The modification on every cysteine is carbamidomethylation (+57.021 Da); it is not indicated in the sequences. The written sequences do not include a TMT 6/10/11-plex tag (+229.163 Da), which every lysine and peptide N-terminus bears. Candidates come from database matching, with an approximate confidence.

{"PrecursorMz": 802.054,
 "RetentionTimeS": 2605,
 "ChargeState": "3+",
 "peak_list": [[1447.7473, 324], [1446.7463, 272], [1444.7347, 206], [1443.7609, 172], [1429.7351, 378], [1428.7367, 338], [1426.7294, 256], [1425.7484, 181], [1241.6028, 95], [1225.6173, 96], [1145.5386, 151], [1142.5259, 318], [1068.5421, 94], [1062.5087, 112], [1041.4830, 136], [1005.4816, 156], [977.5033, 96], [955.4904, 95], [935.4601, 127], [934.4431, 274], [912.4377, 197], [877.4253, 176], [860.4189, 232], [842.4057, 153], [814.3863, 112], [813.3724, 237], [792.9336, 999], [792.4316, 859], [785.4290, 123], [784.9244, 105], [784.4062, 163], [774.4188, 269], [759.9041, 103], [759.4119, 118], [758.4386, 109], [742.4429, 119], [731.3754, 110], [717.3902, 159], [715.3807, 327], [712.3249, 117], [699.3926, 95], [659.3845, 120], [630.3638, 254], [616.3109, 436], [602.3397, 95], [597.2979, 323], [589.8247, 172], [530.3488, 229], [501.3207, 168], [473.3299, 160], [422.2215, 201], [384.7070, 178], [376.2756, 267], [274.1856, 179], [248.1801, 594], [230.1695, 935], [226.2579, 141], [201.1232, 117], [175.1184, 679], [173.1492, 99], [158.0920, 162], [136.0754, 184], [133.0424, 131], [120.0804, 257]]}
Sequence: GLTESCGAGTVTEVTDYTTGR (confidence 99%)
Formula: C96[13C]4H163N26[15N]O39S
Calculated monoisotopic mass: 2403.1427 Da
Bonds covered: 15 of 20
Protein match: Long-chain-fatty-acid--CoA ligase 4 (ACSL4, O60488)
Precursor neutral mass: 2403.140 Da
Fragment matches:
mz,ion
230.1695,tag ion
175.1184,y1
597.2979,y5
1142.5259,y10
934.4431,b7
630.3638,b4
813.3724,y7
912.4377,y8
136.0754,imm Y
877.4253,b6
501.3207,b3
158.0920,y1-NH3
473.3299,a3
717.3902,b5
1005.4816,b8
1145.5386,b10-H2O
1041.4830,y9
133.0424,imm C(cam)
712.3249,y6
1062.5087,b9
1241.6028,y11
699.3926,b5-H2O

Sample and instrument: The sample under study is from Homo sapiens. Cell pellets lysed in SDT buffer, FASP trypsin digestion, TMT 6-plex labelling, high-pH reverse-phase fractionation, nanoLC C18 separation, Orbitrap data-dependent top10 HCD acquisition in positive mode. Experimental condition: strain: SaOS-2; material: osteosarcoma cells; tmt mix: MST4 overexpression and empty vector control, three replicates each. The peptides result from digestion with trypsin. Instrument: Orbitrap Fusion; fragmentation: HCD.